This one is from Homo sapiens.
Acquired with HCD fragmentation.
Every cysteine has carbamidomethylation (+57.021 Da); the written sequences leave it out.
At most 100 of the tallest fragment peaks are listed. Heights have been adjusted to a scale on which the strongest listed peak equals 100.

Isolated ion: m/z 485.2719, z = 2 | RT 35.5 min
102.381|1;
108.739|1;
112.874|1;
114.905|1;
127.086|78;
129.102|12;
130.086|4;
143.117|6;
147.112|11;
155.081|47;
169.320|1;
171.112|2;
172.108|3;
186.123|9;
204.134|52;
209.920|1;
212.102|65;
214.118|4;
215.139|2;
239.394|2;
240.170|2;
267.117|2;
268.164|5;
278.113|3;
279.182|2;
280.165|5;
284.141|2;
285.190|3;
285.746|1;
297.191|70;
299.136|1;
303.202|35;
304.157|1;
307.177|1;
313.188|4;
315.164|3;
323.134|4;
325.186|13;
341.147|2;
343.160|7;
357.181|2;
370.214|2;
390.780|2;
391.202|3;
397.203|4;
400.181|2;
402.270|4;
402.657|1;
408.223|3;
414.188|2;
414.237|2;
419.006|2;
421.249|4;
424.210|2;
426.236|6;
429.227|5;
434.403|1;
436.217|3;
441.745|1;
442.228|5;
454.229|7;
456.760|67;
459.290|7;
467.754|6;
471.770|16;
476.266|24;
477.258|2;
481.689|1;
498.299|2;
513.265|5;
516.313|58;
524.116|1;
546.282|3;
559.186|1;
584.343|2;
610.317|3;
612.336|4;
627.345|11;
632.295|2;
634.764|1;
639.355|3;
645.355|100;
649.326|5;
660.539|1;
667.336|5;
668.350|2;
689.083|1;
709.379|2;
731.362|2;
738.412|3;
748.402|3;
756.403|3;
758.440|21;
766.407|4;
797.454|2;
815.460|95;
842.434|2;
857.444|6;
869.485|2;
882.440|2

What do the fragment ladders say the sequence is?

The precursor at m/z 485.2719 with charge 2+ has a neutral mass of 968.529 Da.

y ladder, starting at 19.018 for water plus a proton, read from the C-terminus:
y1 147.112: +128.094 = K
y2 204.134: +57.022 = G
y3 303.202: +99.068 = V
y4 402.270: +99.068 = V
y5 459.290: +57.020 = G
y6 516.313: +57.023 = G
y7 645.355: +129.042 = E
y8 758.440: +113.085 = L/I
y9 815.460: +57.020 = G
From the end of the y ladder to the whole peptide (MH+): 154.08 = a gap consistent with G + P

b series | from N-terminus | start H+ (1.007):
b2 155.081: +154.074 = a gap consistent with G + P
b3 212.102: +57.021 = G
b4 325.186: +113.084 = L/I
b5 454.229: +129.043 = E
b? 667.336: +213.107 = a gap consistent with G + R, or N + V
b? 766.407: +99.071 = V
MH+ - H2O - last b ion: 185.12 = a gap consistent with G + K

Together the steps give (154.074 Da)GLEGGVVGK, with each open stretch written as its mass. Leu and Ile weigh the same, so both are written L.

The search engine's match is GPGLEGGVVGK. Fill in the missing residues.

GP accounts for the 154.074 gap (calc. 154.074).
Calculated mass 968.529 Da; observed 968.529 Da.

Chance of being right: 0.99
Assigned peaks: {"147.11": "y1", "204.13": "y2", "303.20": "y3", "402.27": "y4", "459.29": "y5", "516.31": "y6", "645.36": "y7", "758.44": "y8", "815.46": "y9", "456.76": "y10 2+", "155.08": "b2", "212.10": "b3", "325.19": "b4", "454.23": "b5", "667.34": "b8", "766.41": "b9", "129.10": "y1-H2O", "130.09": "y1-NH3", "186.12": "y2-H2O", "285.19": "y3-H2O", "627.35": "y7-H2O", "797.45": "y9-H2O", "307.18": "b4-H2O", "436.22": "b5-H2O", "649.33": "b8-H2O", "748.40": "b9-H2O", "127.09": "a2", "297.19": "a4", "426.24": "a5", "738.41": "a9", "476.27": "precursor-H2O 2+", "143.12": "int(GL-CO)", "171.11": "int(GL)", "214.12": "int(GGV)", "268.16": "int(PGL)", "313.19": "int(GGVV)", "343.16": "int(EGGV)"}